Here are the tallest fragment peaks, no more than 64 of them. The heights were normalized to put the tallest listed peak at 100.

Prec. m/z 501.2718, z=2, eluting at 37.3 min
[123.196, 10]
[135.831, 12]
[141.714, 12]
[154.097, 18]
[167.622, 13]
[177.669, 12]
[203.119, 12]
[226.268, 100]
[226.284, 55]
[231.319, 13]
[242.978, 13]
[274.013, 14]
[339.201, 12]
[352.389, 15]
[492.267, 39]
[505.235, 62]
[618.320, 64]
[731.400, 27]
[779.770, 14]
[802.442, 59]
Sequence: QAALLGEGSR
ID confidence: probable
PTMs: none | Error: -1.1 ppm | Intensity explained: 44% | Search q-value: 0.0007 | Taxon: Chlamydomonas reinhardtii | Residues whose order the peaks leave open: Q1-A2, G6-R10
Annotation: {"618.320": "y6", "505.235": "y5", "802.442": "y8", "492.267": "precursor-H2O++", "731.400": "y7"}

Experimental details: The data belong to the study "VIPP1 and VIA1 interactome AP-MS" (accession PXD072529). Organisms in this study: Synechocystis sp. PCC 6803 and Chlamydomonas reinhardtii. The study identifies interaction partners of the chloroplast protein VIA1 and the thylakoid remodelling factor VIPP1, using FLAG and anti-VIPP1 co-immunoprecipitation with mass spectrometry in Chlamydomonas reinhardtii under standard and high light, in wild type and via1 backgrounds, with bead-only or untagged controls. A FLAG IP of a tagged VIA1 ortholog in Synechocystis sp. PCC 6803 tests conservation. Sample conditions: extract: co-immunoprecipitation eluate, in-gel trypsin digest. Enzyme: trypsin. Method used for fragmentation: HCD.